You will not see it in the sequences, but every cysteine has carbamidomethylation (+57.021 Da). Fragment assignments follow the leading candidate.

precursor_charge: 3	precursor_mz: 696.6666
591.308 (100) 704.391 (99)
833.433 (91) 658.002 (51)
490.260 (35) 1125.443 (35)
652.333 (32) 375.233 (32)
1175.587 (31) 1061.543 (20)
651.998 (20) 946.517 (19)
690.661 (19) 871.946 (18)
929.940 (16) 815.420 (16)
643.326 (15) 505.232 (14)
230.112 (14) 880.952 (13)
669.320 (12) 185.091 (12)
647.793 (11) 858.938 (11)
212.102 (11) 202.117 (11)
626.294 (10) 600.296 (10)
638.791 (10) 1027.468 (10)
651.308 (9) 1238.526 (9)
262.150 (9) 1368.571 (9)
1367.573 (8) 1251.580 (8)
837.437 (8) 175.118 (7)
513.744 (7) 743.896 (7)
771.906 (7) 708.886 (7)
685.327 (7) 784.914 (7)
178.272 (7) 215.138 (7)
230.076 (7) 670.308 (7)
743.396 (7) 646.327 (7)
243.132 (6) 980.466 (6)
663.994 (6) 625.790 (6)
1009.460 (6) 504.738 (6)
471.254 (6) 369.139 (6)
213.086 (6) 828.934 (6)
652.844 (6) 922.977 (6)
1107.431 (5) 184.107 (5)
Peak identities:
175.12,y1 +R
262.15,y2 +S
375.23,y3 +L
490.26,y4 +D
591.31,y5 +T
704.39,y6 +L
833.43,y7 +E
946.52,y8 +L
1061.54,y9 +D
1175.59,y10 +N
708.89,y12++ +LK
929.94,y16++
980.47,y17++ +T
230.11,b2 +QT
743.40,y13-H3PO4++
837.44,y15-H3PO4++
880.95,y16-H3PO4++
212.10,b2-H2O
213.09,b2-NH3
815.42,b8-H3PO4
1125.44,b10-NH3
1238.53,b11-NH3
1367.57,b12-NH3
202.12,a2
690.66,precursor-H2O+++
215.14,internal LT
230.08,internal ND
243.13,internal LE
471.25,internal LKND
743.90,y13-H3PO4++ isotope
1368.57,b12-NH3 isotope
Ranking: {"QTSSTS(ph)LKNDLELTDLSR": "80%", "QTSS(ph)TSLKNDLELTDLSR": "10%", "QTSST(ph)SLKNDLELTDLSR": "5%"}
Measured neutral mass: 2086.978 Da

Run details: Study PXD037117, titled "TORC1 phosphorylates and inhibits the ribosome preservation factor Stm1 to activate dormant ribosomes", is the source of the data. Species listed for the study: Saccharomyces cerevisiae and Homo sapiens. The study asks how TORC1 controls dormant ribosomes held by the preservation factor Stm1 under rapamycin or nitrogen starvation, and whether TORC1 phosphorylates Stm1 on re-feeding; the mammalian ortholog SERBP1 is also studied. Sample conditions: extract: phosphopeptides (Fe(III)-IMAC enrichment). Spectra were acquired on Orbitrap Fusion Lumos.